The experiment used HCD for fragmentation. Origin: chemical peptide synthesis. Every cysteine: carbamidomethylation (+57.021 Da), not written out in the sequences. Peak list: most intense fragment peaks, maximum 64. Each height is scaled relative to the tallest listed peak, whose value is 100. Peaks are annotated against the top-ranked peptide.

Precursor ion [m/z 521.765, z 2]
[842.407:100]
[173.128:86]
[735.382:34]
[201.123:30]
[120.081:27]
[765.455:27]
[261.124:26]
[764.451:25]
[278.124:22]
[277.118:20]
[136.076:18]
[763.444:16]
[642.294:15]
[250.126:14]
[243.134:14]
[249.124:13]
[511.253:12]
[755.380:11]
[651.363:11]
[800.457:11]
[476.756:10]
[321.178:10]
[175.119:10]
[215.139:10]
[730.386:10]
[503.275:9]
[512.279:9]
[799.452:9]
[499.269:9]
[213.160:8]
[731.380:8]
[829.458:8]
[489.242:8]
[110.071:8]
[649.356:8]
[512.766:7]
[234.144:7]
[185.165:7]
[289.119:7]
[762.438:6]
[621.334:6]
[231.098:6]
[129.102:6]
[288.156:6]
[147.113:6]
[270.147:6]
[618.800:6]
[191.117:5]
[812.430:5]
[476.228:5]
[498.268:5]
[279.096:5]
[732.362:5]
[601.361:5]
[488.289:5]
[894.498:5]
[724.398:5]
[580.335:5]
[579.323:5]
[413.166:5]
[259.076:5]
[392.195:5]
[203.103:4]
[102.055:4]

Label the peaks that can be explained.
129.102	y1-H2O+
136.076	Y immonium
147.113	y1+
173.128	a2+
201.123	b2+
234.144	y2+
270.147	b3-H2O+
288.156	b3+
511.253	y5+
512.766	prec-H2O++
642.294	y6+
755.380	y7+
842.407	y8+

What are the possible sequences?
SISLMYGGSK - firm, 99%